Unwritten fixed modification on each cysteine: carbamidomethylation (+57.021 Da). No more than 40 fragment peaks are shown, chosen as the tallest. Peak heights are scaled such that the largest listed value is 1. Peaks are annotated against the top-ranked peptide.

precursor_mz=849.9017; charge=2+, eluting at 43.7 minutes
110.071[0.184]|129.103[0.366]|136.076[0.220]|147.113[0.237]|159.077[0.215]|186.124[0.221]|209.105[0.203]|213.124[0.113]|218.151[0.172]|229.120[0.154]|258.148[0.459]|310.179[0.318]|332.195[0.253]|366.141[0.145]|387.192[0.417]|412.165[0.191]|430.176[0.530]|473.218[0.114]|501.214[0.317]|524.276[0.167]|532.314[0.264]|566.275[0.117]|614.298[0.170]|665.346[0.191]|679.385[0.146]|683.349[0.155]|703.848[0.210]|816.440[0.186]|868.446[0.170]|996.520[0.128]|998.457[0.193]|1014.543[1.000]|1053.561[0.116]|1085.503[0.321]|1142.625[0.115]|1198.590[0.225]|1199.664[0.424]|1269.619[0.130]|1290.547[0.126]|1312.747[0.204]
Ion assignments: 110.071: Imm-H | 129.103: y1-H2O | 136.076: Imm-Y | 147.113: y1 | 310.179: y2 | 412.165: b3-H2O | 430.176: b3 | 473.218: a4 | 501.214: b4 | 524.276: y4 | 614.298: b5 | 703.848: y12++ | 998.457: y8 | 1085.503: y9 | 1198.590: y10 | 1269.619: y11 | 1290.547: b11
Call: YEHALSQCSVDVYK, probability 99%
Formula: C74H111N19O25S; Calculated monoisotopic mass: 1697.7719 Da; Precursor mass error: +10.0 ppm; Cleavages seen: 9 of 13; Protein match: Dynactin subunit 1 (DCTN1, Q14203); Neutral mass: 1697.789 Da

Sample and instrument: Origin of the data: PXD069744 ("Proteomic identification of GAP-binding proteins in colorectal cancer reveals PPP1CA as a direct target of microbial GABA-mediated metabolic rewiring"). The origin of the sample is Homo sapiens. Experimental condition: strain: RKO; material: cell lysate; health: colorectal cancer; treatment: glyceraldehyde 3-phosphate. Proteolysis: trypsin. MS/MS on Orbitrap Fusion Lumos, fragmentation by HCD.